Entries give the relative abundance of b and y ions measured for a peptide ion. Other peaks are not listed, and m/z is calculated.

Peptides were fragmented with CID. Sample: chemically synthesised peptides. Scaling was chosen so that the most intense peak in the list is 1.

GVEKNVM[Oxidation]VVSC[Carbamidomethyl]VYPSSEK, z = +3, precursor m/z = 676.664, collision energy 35
m/z 274.140: 0.030 = y5(2+)
m/z 276.155: 0.030 = y2
m/z 286.140: 0.030 = b3
m/z 314.177: 0.020 = b6(2+)
m/z 355.671: 0.070 = y6(2+)
m/z 363.187: 0.030 = y3
m/z 387.694: 0.020 = b7(2+)
m/z 405.206: 0.040 = y7(2+)
m/z 414.235: 0.040 = b4
m/z 437.229: 0.100 = b8(2+)
m/z 450.219: 0.070 = y4
m/z 485.221: 0.140 = y8(2+)
m/z 486.763: 0.120 = b9(2+)
m/z 528.278: 0.390 = b5
m/z 530.279: 0.170 = b10(2+)
m/z 547.272: 0.730 = y5
m/z 578.271: 0.210 = y10(2+)
m/z 610.294: 0.290 = b11(2+)
m/z 627.346: 0.300 = b6
m/z 627.805: 0.210 = y11(2+)
m/z 659.828: 0.480 = b12(2+)
m/z 701.323: 0.250 = y12(2+)
m/z 710.336: 1.000 = y6
m/z 741.360: 0.330 = b13(2+)
m/z 750.857: 0.260 = y13(2+)
m/z 774.381: 0.150 = b7
m/z 789.886: 0.040 = b14(2+)
m/z 807.879: 0.020 = y14(2+)
m/z 809.404: 0.330 = y7
m/z 833.402: 0.060 = b15(2+)
m/z 871.926: 0.440 = y15(2+)
m/z 873.450: 0.290 = b8
m/z 876.918: 0.020 = b16(2+)
m/z 936.448: 0.320 = y16(2+)
m/z 941.440: 0.070 = b17(2+)
m/z 969.435: 0.180 = y8
m/z 972.518: 0.230 = b9
m/z 1056.467: 0.490 = y9
m/z 1059.550: 0.050 = b10
m/z 1155.535: 0.060 = y10
m/z 1219.581: 0.020 = b11
m/z 1254.604: 0.020 = y11
m/z 1318.649: 0.030 = b12

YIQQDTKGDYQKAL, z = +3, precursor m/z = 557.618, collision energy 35
m/z 203.139: 0.011 = y2
m/z 277.155: 0.160 = b2
m/z 311.682: 0.011 = y5(2+)
m/z 331.234: 0.032 = y3
m/z 405.213: 0.064 = b3
m/z 459.293: 0.223 = y4
m/z 461.753: 0.032 = y8(2+)
m/z 512.277: 0.223 = y9(2+)
m/z 525.249: 0.064 = b9(2+)
m/z 533.272: 0.032 = b4
m/z 569.791: 0.053 = y10(2+)
m/z 606.780: 0.011 = b10(2+)
m/z 622.356: 0.043 = y5
m/z 633.820: 0.160 = y11(2+)
m/z 648.299: 0.085 = b5
m/z 670.810: 0.021 = b11(2+)
m/z 697.849: 1.000 = y12(2+)
m/z 734.857: 0.064 = b12(2+)
m/z 737.383: 0.021 = y6
m/z 749.346: 0.021 = b6
m/z 754.391: 0.181 = y13(2+)
m/z 770.376: 0.149 = b13(2+)
m/z 794.404: 0.064 = y7

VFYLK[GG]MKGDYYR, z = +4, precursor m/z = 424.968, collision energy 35
m/z 247.144: 0.080 = b2
m/z 311.481: 0.010 = y7(3+)
m/z 338.182: 0.030 = y2
m/z 383.218: 0.010 = b5(2+)
m/z 392.194: 0.130 = y8(3+)
m/z 401.198: 0.020 = y6(2+)
m/z 410.207: 0.020 = b3
m/z 429.889: 0.010 = y9(3+)
m/z 466.718: 0.070 = y7(2+)
m/z 484.243: 1.000 = y10(3+)
m/z 501.246: 0.030 = y3
m/z 523.292: 0.020 = b4
m/z 533.266: 0.100 = y11(3+)
m/z 587.787: 0.080 = y8(2+)
m/z 598.810: 0.010 = b9(2+)
m/z 644.329: 0.050 = y9(2+)
m/z 673.294: 0.020 = y5

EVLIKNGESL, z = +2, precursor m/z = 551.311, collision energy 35
m/z 219.134: 0.140 = y2
m/z 229.118: 0.120 = b2
m/z 324.172: 0.150 = y6(2+)
m/z 342.202: 0.100 = b3
m/z 380.714: 0.020 = y7(2+)
m/z 405.198: 0.010 = y4
m/z 437.256: 0.680 = y8(2+)
m/z 455.286: 0.090 = b4
m/z 485.764: 0.180 = b9(2+)
m/z 486.790: 0.020 = y9(2+)
m/z 519.241: 0.150 = y5
m/z 583.381: 0.010 = b5
m/z 647.336: 1.000 = y6
m/z 760.420: 0.310 = y7
m/z 873.504: 0.310 = y8
m/z 883.488: 0.060 = b8
m/z 970.520: 0.020 = b9

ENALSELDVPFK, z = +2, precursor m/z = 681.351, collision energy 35
m/z 244.093: 0.020 = b2
m/z 294.181: 0.030 = y2
m/z 315.130: 0.070 = b3
m/z 391.234: 1.000 = y3
m/z 428.214: 0.060 = b4
m/z 490.302: 0.210 = y4
m/z 515.246: 0.020 = b5
m/z 524.290: 0.020 = y9(2+)
m/z 559.808: 0.010 = y10(2+)
m/z 605.329: 0.210 = y5
m/z 644.289: 0.020 = b6
m/z 718.413: 0.190 = y6
m/z 757.373: 0.030 = b7
m/z 847.456: 0.170 = y7
m/z 872.400: 0.100 = b8
m/z 934.488: 0.550 = y8
m/z 971.468: 0.330 = b9
m/z 1047.572: 0.120 = y9
m/z 1118.609: 0.060 = y10
m/z 1215.589: 0.020 = b11

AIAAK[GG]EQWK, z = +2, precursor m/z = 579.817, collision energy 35
m/z 185.128: 0.070 = b2
m/z 256.166: 0.090 = b3
m/z 327.203: 0.030 = b4
m/z 333.192: 0.100 = y2
m/z 416.719: 0.060 = y5(2+)
m/z 452.238: 0.140 = y6(2+)
m/z 461.251: 0.050 = y3
m/z 487.756: 1.000 = y7(2+)
m/z 544.298: 0.040 = y8(2+)
m/z 569.341: 0.090 = b5
m/z 590.293: 0.170 = y4
m/z 698.383: 0.040 = b6
m/z 826.442: 0.080 = b7
m/z 832.431: 0.200 = y5
m/z 903.468: 0.190 = y6
m/z 974.505: 0.340 = y7
m/z 1012.521: 0.120 = b8

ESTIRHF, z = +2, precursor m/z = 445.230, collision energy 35
m/z 166.086: 0.430 = y1
m/z 217.082: 0.040 = b2
m/z 286.669: 0.040 = y4(2+)
m/z 294.161: 0.040 = b5(2+)
m/z 303.145: 0.170 = y2
m/z 318.130: 0.030 = b3
m/z 337.193: 0.280 = y5(2+)
m/z 362.690: 1.000 = b6(2+)
m/z 380.709: 0.650 = y6(2+)
m/z 431.214: 0.170 = b4
m/z 459.246: 0.270 = y3
m/z 572.330: 0.180 = y4
m/z 587.315: 0.150 = b5
m/z 673.378: 0.310 = y5
m/z 724.374: 0.330 = b6
m/z 760.410: 0.020 = y6

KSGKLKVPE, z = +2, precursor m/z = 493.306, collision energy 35
m/z 216.134: 0.011 = b2
m/z 245.113: 1.000 = y2
m/z 344.182: 0.122 = y3
m/z 357.231: 0.022 = y6(2+)
m/z 371.253: 0.011 = b7(2+)
m/z 385.742: 0.044 = y7(2+)
m/z 401.251: 0.089 = b4
m/z 419.779: 0.178 = b8(2+)
m/z 429.258: 0.411 = y8(2+)
m/z 472.277: 0.067 = y4
m/z 514.335: 0.067 = b5
m/z 585.361: 0.089 = y5
m/z 642.430: 0.167 = b6
m/z 713.456: 0.033 = y6
m/z 741.498: 0.911 = b7
m/z 770.477: 0.111 = y7
m/z 857.509: 0.444 = y8

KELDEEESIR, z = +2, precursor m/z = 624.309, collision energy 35
m/z 258.145: 0.081 = b2
m/z 288.203: 0.032 = y2
m/z 371.229: 0.097 = b3
m/z 372.674: 0.032 = b6(2+)
m/z 375.235: 0.194 = y3
m/z 480.711: 0.032 = b8(2+)
m/z 486.256: 0.339 = b4
m/z 495.741: 0.032 = y8(2+)
m/z 504.278: 0.226 = y4
m/z 537.253: 0.113 = b9(2+)
m/z 560.262: 0.177 = y9(2+)
m/z 615.298: 1.000 = b5
m/z 633.320: 0.226 = y5
m/z 744.341: 0.161 = b6
m/z 762.363: 0.693 = y6
m/z 873.384: 0.113 = b7
m/z 877.390: 0.532 = y7
m/z 960.416: 0.032 = b8
m/z 990.474: 0.919 = y8
m/z 1073.500: 0.097 = b9
m/z 1119.516: 0.903 = y9

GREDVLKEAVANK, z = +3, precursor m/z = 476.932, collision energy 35
m/z 147.113: 0.021 = y1
m/z 172.090: 0.021 = b3(2+)
m/z 214.130: 0.021 = b2
m/z 229.603: 0.041 = b4(2+)
m/z 251.653: 0.093 = y5(2+)
m/z 261.156: 0.155 = y2
m/z 316.174: 0.278 = y6(2+)
m/z 332.193: 0.227 = y3
m/z 335.680: 0.052 = b6(2+)
m/z 343.172: 0.041 = b3
m/z 380.222: 0.258 = y7(2+)
m/z 399.727: 0.093 = b7(2+)
m/z 431.261: 0.340 = y4
m/z 436.764: 0.093 = y8(2+)
m/z 458.199: 0.990 = b4
m/z 464.248: 0.639 = b8(2+)
m/z 486.298: 0.247 = y9(2+)
m/z 499.767: 0.206 = b9(2+)
m/z 502.298: 0.340 = y5
m/z 543.811: 0.031 = y10(2+)
m/z 549.301: 0.124 = b10(2+)
m/z 557.268: 0.340 = b5
m/z 584.820: 0.330 = b11(2+)
m/z 608.333: 0.113 = y11(2+)
m/z 631.341: 0.464 = y6
m/z 641.841: 0.186 = b12(2+)
m/z 670.352: 1.000 = b6
m/z 686.383: 0.021 = y12(2+)
m/z 759.436: 0.113 = y7
m/z 798.447: 0.144 = b7
m/z 927.489: 0.010 = b8